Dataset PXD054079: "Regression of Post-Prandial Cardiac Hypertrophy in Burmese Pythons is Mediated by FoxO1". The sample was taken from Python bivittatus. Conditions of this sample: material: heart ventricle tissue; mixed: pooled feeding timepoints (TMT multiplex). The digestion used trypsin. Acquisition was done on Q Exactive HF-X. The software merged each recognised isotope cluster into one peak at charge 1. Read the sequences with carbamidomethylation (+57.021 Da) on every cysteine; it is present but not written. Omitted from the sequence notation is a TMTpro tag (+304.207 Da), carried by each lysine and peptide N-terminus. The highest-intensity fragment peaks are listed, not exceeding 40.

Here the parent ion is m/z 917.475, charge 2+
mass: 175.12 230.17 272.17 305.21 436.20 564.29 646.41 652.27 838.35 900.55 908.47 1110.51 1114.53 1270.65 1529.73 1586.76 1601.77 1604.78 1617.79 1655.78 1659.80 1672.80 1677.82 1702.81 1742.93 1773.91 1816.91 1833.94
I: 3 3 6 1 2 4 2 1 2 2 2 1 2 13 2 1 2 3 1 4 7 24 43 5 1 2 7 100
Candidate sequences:
  GSDKWSECTR: probable, 90%
PTMs: only the fixed ones
Monoisotopic mass: 1832.9336 Da
Intensity explained: 52%
From protein: Titin (TTN, A0A9F5I8Y1)
Protein's organism: Python bivittatus
Interpreted peaks:
mz,ion
1833.94,parent
1270.65,y7
564.29,b3
175.12,y1
908.47,parent-H2O^2
436.20,y3
838.35,y6
652.27,y5
305.21,cleaved tag